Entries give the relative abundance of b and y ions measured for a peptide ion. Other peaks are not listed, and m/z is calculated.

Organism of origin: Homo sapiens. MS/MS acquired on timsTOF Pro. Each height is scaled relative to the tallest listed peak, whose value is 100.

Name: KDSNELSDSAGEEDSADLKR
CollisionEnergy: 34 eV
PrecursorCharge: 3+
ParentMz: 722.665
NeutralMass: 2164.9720
mzs: [1479.6558, 1477.5925, 1392.6238, 1362.5656, 1277.5968, 1233.5229, 1190.5648, 1119.5277, 1104.4803, 1062.5062, 1047.4589, 1019.4458, 996.4374, 976.4218, 961.9323, 933.4636, 918.4163, 889.3898, 875.8480, 861.3948, 804.4210, 796.8735, 782.8159, 774.3628, 740.3315, 696.8155, 689.3940, 687.3308, 681.7864, 639.3021, 617.2651, 602.3621, 595.7860, 574.2467, 560.2675, 552.7438, 531.7567, 531.3250, 524.2331, 488.7145, 467.2354, 445.2041, 445.1985, 416.2980, 402.7141, 387.6851, 345.2007, 344.1690, 303.2139, 244.1292, 208.6526]
intensities: [9.1, 9.6, 5.2, 7.8, 14.8, 6.1, 15.9, 15.5, 12.9, 19.4, 10.2, 16.3, 8.3, 34.2, 12.0, 33.3, 10.0, 28.8, 11.5, 17.7, 100.0, 30.3, 12.2, 16.8, 17.0, 26.1, 55.8, 45.3, 15.7, 42.9, 16.8, 51.4, 23.7, 57.3, 41.2, 10.5, 25.0, 26.1, 6.1, 24.2, 10.5, 13.7, 14.4, 30.1, 21.1, 13.1, 19.8, 12.9, 24.2, 20.0, 19.8]
annotation: ["y14", "b14", "y13", "b13", "y12", "b12", "y11", "y10", "b11", "y9", "b10", "y19^2+", "b19^2+", "b9", "y18^2+", "y8", "y17^2+", "b8", "b17^2+", "y16^2+", "y7", "y15^2+", "b15^2+", "b7", "y14^2+", "y13^2+", "y6", "b6", "b13^2+", "y12^2+", "b12^2+", "y5", "y11^2+", "b5", "y10^2+", "b11^2+", "y9^2+", "y4", "b10^2+", "b9^2+", "y8^2+", "b4", "b8^2+", "y3", "y7^2+", "b7^2+", "y6^2+", "b6^2+", "y2", "b2", "y3^2+"]

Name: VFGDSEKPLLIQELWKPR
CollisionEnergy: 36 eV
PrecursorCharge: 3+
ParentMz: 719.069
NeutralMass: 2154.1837
mzs: [1392.8362, 1295.7834, 1182.6993, 1086.5830, 1069.6152, 1028.5649, 973.4989, 956.5312, 955.0307, 926.5200, 869.0065, 828.4727, 825.4905, 763.3621, 760.9692, 728.8878, 699.4301, 696.9218, 664.3665, 648.3953, 635.2672, 600.3372, 586.3460, 535.3113, 487.2531, 430.7111, 400.2667, 304.1656, 272.1717]
intensities: [19.7, 13.0, 21.8, 21.8, 24.9, 16.1, 22.8, 17.1, 100.0, 18.1, 23.3, 36.8, 5.7, 32.1, 33.7, 37.8, 36.8, 29.5, 49.7, 24.4, 32.6, 32.6, 68.4, 68.4, 28.5, 48.2, 49.2, 37.3, 61.7]
annotation: ["y11", "y10", "y9", "b10", "y8", "y17^2+", "b9", "y7", "y16^2+", "y15^2+", "y14^2+", "y6", "y13^2+", "b7", "y12^2+", "b13^2+", "y5", "y11^2+", "b12^2+", "y10^2+", "b6", "b11^2+", "y4", "y8^2+", "b9^2+", "b8^2+", "y3", "b3", "y2"]

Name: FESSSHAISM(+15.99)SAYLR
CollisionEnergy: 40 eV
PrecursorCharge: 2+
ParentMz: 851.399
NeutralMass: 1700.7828
mzs: [1414.5944, 1027.5240, 956.4870, 859.3945, 843.4029, 746.3104, 675.2733, 609.3355, 538.2144, 522.3035, 451.2664, 364.1503, 277.1183]
intensities: [15.1, 29.4, 15.1, 50.7, 17.1, 100.0, 41.8, 8.2, 58.2, 28.8, 17.1, 21.9, 31.5]
annotation: ["b13", "y9", "y8", "b8", "y7", "b7", "b6", "y5", "b5", "y4", "y3", "b3", "b2"]

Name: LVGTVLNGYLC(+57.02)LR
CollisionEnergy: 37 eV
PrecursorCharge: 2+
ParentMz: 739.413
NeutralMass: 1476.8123
mzs: [1364.7355, 1265.6671, 1208.6456, 1107.5979, 1008.5295, 917.5091, 895.4454, 781.4025, 724.3810, 697.4243, 583.3813, 561.3177, 470.2973, 448.2337, 371.2289, 288.2030, 270.1812, 213.1598]
intensities: [11.6, 32.8, 14.1, 27.3, 61.1, 21.7, 100.0, 65.1, 23.7, 17.2, 41.9, 36.4, 30.8, 47.0, 36.4, 31.8, 49.5, 5.1]
annotation: ["y12", "y11", "y10", "y9", "y8", "b9", "y7", "y6", "y5", "b7", "b6", "y4", "b5", "y3", "b4", "y2", "b3", "b2"]